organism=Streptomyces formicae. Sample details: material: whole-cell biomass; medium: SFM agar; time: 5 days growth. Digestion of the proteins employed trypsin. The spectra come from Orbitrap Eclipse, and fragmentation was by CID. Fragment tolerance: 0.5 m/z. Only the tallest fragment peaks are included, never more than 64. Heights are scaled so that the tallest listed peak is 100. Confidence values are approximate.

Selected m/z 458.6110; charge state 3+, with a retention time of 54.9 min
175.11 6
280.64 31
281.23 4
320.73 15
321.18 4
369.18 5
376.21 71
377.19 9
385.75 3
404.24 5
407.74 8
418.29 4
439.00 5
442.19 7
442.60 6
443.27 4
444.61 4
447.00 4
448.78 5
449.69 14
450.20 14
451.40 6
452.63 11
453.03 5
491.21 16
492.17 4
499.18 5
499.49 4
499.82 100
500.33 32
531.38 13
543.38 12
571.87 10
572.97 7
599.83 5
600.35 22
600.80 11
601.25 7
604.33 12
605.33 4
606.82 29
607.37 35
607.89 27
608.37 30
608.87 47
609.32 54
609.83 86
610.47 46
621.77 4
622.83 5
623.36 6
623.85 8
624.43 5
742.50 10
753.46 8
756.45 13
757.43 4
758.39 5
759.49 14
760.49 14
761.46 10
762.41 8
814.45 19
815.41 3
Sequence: (tmtpro)-VRPLLDGSGR (confidence 0.99)
Chemical formula: C53[13C]7H105N17[15N]2O17 | Error: +0.0 ppm | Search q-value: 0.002 | Protein's organism: Streptomyces formicae | Measured neutral mass: 1372.811 Da
Fragment annotation: b6²⁺ at 499.82 | y4 at 376.21 | b2²⁺ at 280.64 | b9²⁺ at 600.35 | y8 at 814.45 | y5 at 491.21 | y6 at 604.33 | b2-NH3 at 543.38 | p-H2O³⁺ at 452.63 | b8²⁺ at 571.87 | a4 at 742.50 | y4 13C at 377.19 | b4-NH3 at 753.46 | y8²⁺ at 407.74 | y1 at 175.11 | b1 at 404.24 | y6 13C at 605.33 | y5 13C at 492.17 | y8 13C at 815.41